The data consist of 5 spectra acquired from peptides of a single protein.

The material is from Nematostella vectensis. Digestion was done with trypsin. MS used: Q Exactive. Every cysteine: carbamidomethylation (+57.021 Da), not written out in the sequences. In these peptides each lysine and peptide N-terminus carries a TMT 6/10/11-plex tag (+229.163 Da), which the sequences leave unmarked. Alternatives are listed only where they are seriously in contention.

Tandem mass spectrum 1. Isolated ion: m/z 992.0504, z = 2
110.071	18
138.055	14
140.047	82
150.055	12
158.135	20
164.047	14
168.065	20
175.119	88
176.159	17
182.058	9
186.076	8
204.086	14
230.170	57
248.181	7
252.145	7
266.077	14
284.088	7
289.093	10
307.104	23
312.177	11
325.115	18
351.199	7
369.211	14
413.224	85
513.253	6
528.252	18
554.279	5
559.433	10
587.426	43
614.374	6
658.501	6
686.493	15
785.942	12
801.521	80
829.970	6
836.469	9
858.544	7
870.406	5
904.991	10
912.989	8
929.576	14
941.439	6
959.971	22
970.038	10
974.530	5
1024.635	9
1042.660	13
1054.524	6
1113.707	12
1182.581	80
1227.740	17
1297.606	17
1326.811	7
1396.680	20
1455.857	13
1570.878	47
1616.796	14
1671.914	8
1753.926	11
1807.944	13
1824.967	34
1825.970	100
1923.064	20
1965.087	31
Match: KVDGALANVEDTHR - 99%
What each peak is: 175.119 -> y(1), 413.224 -> y(3), 801.521 -> b(3), 1182.581 -> y(11), 230.170 -> intact tag, 1570.878 -> b(11), 587.426 -> b(1), 1396.680 -> y(13), 528.252 -> y(4), 110.071 -> H immonium, 1297.606 -> y(12), 1227.740 -> b(8), 686.493 -> b(2), 929.576 -> b(5), 1042.660 -> b(6), 1455.857 -> b(10), 785.942 -> b(11)++, 1113.707 -> b(7), 312.177 -> y(2), 904.991 -> b(13)++, 559.433 -> a(1), 836.469 -> b(12)++, 1671.914 -> b(12), 858.544 -> b(4), 1326.811 -> b(9), 941.439 -> y(8), 614.374 -> b(8)++, 1054.524 -> y(9), 658.501 -> a(2), 554.279 -> y(10)-H2O++, 870.406 -> y(7)

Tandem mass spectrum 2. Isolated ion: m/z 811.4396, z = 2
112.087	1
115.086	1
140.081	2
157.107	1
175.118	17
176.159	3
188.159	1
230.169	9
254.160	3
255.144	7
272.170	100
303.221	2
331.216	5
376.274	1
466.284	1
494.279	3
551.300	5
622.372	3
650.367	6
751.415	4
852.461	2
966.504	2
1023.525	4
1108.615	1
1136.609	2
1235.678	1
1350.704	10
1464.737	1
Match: TYGVTTNGIVDPR - 99%
What each peak is: 272.170 -> y(2), 175.118 -> y(1), 1350.704 -> b(11), 230.169 -> intact tag, 255.144 -> y(2)-NH3, 650.367 -> b(4), 551.300 -> b(3), 331.216 -> b(1), 1023.525 -> b(8), 751.415 -> b(5), 254.160 -> y(2)-H2O, 622.372 -> a(4), 494.279 -> b(2), 1136.609 -> b(9), 966.504 -> b(7), 303.221 -> a(1), 852.461 -> b(6), 112.087 -> R-NH3 immonium, 1108.615 -> a(9), 1235.678 -> b(10), 157.107 -> y(1)-H2O, 466.284 -> a(2)

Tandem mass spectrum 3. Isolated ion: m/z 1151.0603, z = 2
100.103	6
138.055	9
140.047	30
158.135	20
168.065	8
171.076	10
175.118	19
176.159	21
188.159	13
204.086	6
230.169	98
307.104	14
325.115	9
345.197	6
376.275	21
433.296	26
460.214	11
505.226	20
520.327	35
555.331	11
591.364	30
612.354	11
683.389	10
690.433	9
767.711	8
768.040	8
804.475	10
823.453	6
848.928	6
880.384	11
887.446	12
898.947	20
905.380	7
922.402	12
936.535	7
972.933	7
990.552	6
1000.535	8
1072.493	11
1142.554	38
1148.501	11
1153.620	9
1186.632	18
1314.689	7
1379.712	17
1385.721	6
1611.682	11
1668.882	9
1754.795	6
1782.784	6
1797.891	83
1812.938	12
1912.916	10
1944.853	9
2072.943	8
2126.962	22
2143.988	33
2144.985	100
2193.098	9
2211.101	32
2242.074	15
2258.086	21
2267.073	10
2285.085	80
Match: CDTCRPEYWNVASGK - 99%
What each peak is: 230.169 -> intact tag, 1142.554 -> precursor-NH3++, 520.327 -> y(3), 591.364 -> y(4), 433.296 -> y(2), 376.275 -> y(1), 898.947 -> y(13)++, 505.226 -> b(2), 1379.712 -> y(10), 922.402 -> b(5), 1611.682 -> b(10), 1148.501 -> b(7), 804.475 -> y(6), 690.433 -> y(5), 1153.620 -> y(8), 905.380 -> b(5)-NH3, 990.552 -> y(7)

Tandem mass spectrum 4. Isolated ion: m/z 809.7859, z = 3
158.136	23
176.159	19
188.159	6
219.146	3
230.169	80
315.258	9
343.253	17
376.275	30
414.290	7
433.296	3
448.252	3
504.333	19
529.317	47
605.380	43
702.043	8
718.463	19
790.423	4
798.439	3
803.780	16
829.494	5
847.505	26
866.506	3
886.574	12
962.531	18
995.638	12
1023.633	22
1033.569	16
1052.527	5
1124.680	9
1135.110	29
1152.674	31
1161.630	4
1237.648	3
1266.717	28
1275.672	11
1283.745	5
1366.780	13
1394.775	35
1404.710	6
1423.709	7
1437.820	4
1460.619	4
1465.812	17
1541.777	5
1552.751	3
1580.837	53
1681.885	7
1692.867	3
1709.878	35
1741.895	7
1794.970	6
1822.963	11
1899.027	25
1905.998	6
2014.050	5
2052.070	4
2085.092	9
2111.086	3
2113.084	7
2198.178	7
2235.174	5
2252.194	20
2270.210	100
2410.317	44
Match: LADKHENQADEITQK - 99%
What each peak is: 230.169 -> intact tag, 1580.837 -> b(10), 529.317 -> b(3), 605.380 -> y(3), 1709.878 -> b(11), 1394.775 -> b(8), 1152.674 -> b(6), 376.275 -> y(1), 1266.717 -> b(7), 847.505 -> y(5), 1899.027 -> y(12), 1023.633 -> b(5), 504.333 -> y(2), 718.463 -> y(4), 962.531 -> y(6), 1465.812 -> b(9), 343.253 -> b(1), 803.780 -> precursor-H2O+++, 1033.569 -> y(7), 1366.780 -> a(8), 886.574 -> b(4), 995.638 -> a(5), 1822.963 -> b(12), 1275.672 -> y(9), 1124.680 -> a(6), 315.258 -> a(1), 2085.092 -> y(14), 1681.885 -> a(11), 414.290 -> b(2), 1905.998 -> b(13)-H2O, 1404.710 -> y(10), 1794.970 -> a(12), 1541.777 -> y(11), 829.494 -> y(5)-H2O, 2014.050 -> y(13), 2052.070 -> b(14), 1161.630 -> y(8), 1437.820 -> a(9), 1692.867 -> b(11)-NH3

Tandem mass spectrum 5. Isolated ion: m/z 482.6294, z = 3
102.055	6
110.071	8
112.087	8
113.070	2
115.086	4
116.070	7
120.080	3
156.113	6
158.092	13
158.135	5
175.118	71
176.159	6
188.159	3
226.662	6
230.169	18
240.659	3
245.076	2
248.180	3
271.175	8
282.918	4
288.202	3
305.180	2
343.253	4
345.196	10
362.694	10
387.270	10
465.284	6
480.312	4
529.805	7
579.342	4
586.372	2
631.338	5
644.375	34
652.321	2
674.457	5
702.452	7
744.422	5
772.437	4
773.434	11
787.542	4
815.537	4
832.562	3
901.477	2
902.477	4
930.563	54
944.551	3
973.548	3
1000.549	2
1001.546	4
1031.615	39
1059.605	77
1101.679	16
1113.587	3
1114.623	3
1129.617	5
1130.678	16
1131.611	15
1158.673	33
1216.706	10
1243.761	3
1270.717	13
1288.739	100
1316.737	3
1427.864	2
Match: DKIDEVLR - 99%
What each peak is: 1059.605 -> b(5), 175.118 -> y(1), 930.563 -> b(4), 1031.615 -> a(5), 1158.673 -> b(6), 230.169 -> intact tag, 1101.679 -> y(7), 1130.678 -> a(6), 158.092 -> y(1)-NH3, 387.270 -> y(3), 345.196 -> b(1), 271.175 -> y(2)-NH3, 112.087 -> R-NH3 immonium, 702.452 -> b(2), 102.055 -> E immonium, 674.457 -> a(2), 631.338 -> y(5), 744.422 -> y(6), 815.537 -> b(3), 787.542 -> a(3), 288.202 -> y(2), 586.372 -> internal KID, 245.076 -> internal DE

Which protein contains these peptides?
Laminin subunit gamma-1 (NEMVEDRAFT_v1g119462, A7SIF3).